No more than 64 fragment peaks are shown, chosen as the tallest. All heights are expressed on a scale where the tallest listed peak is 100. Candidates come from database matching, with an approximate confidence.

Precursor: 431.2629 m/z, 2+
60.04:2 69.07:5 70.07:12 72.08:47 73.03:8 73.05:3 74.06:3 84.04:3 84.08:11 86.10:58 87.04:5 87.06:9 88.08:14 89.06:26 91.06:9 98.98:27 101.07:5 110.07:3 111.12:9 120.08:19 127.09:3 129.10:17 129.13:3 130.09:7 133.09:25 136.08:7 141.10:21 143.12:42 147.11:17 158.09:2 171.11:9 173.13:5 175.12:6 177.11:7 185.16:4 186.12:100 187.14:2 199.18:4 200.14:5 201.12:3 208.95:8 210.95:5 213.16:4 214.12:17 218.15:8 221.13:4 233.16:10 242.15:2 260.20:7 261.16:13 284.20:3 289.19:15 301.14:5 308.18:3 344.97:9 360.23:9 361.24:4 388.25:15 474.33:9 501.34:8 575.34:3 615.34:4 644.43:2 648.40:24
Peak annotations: 186.12: a2; 86.10: imm(L/I); 72.08: imm(V); 143.12: internal VA-CO; 648.40: y6; 120.08: imm(F); 129.10: y1-H2O; 147.11: y1; 214.12: b2; 388.25: y4; 289.19: y3; 261.16: internal FI; 84.08: imm(K-NH3); 233.16: internal FI-CO; 171.11: internal VA; 87.06: a1; 360.23: internal VFI; 218.15: y2; 501.34: y5; 130.09: y1-NH3; 200.14: y2-H2O; 185.16: internal IV-CO; 213.16: internal IV; 201.12: y2-NH3; 284.20: internal IVA; 242.15: internal VAA
Potential peptides:
* [Carbamidomethyl]-GVFIVAAK 0.70

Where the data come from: Recorded for this sample: genotype: wild type; material: lung. The digestion used trypsin. Precursors were fragmented using HCD.